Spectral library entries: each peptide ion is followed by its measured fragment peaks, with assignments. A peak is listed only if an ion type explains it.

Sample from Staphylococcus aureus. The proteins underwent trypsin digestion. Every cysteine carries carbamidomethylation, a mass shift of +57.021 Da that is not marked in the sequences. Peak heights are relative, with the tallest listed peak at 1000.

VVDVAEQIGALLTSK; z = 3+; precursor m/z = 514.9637
129.066: 120 int(GA),
129.103: 364 y1-H2O,
130.087: 68 y1-NH3,
147.114: 126 y1,
171.150: 398 a2,
187.108: 156 int(VD-CO),
199.145: 159 b2,
199.181: 115 int(LL-CO),
201.088: 112 int(AE),
215.104: 165 int(VD),
227.176: 67 int(LL),
234.145: 136 y2,
240.099: 65 int(EQ-H2O),
242.151: 137 int(QI),
258.109: 64 int(EQ),
286.140: 122 int(DVA),
314.172: 312 b3,
329.147: 100 int(AEQ),
335.193: 267 y3,
355.234: 68 int(IGAL),
413.244: 129 b4,
415.183: 87 int(DVAE),
448.279: 206 y4,
456.286: 73 a5,
484.277: 193 b5,
561.365: 194 y5,
613.320: 146 b6,
632.402: 137 y6,
689.422: 1000 y7,
741.383: 96 b7,
802.506: 250 y8
Posterior probability: 99%